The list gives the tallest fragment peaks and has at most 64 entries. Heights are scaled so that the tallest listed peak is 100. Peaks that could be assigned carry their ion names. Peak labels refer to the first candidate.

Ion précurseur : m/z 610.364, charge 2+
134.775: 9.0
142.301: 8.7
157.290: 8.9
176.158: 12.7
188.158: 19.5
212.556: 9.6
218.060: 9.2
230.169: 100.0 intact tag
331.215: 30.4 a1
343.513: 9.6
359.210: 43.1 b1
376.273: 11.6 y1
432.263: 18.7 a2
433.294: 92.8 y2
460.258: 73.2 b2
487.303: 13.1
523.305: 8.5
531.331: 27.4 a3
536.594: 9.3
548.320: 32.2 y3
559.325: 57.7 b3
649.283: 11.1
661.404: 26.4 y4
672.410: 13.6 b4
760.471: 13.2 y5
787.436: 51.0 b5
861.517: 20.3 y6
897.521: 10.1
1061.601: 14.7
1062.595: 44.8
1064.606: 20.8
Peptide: (+229.16)-ETVIDGK(+229.16)
Reliability: almost certain, 99%
Close rivals: nothing close
Modified residues: a TMT 6/10/11-plex tag on the N-terminus and a TMT 6/10/11-plex tag on K7
Cleavages seen: 6 of 6
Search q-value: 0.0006
Precursor neutral mass: 1218.713 Da
Residues the ladder does not order: none

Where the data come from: The proteins were cleaved with trypsin. Acquired with HCD fragmentation.